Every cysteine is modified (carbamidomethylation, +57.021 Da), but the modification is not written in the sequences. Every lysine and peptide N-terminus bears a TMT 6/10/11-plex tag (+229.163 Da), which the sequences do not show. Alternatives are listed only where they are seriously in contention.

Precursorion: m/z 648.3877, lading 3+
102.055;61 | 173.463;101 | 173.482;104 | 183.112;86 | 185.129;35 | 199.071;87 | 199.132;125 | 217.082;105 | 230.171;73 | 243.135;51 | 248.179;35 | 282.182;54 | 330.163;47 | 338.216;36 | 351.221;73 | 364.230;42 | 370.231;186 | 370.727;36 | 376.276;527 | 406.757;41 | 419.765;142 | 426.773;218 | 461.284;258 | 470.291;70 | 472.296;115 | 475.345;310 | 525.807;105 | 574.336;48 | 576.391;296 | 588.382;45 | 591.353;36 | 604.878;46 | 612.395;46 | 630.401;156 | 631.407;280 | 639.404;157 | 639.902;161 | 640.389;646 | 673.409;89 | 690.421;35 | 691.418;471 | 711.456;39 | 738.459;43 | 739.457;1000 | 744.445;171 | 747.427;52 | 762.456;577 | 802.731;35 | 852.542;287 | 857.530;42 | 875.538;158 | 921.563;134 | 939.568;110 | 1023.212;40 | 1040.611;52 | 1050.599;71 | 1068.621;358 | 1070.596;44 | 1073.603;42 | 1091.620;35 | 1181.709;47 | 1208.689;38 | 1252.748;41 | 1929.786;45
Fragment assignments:
102.055 imm(E)
185.129 internal IA
199.071 internal SE-H2O
217.082 internal SE
230.171 tag ion
243.135 internal EI
282.182 internal LPA
376.276 y1
472.296 b2
475.345 y2
576.391 y3
612.395 a4
640.389 b4
673.409 y4-H2O
691.418 y4
739.457 b5
744.445 y5-H2O
762.456 y5
852.542 b6
857.530 y6-H2O
875.538 y6
921.563 b7-H2O
939.568 b7
1050.599 b8-H2O
1068.621 b8
1073.603 y8-H2O
1091.620 y8
1181.709 b9
1252.748 b10
Peptide call: ELPAVLSEIADTVK
Posterior probability: 99%
Modifications: only the fixed ones | Calculated monoisotopic mass: 1942.1392 Da | Intensity explained: 66% | Bonds covered: 11 of 13 | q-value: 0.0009 | Species: Chlamydomonas reinhardtii

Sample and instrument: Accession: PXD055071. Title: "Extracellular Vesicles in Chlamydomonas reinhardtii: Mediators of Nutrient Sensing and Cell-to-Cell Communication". The sample originates from Chlamydomonas reinhardtii. Recorded for this sample: material: extracellular vesicles from culture medium. The protease here was trypsin. These are HCD spectra acquired on Orbitrap Fusion.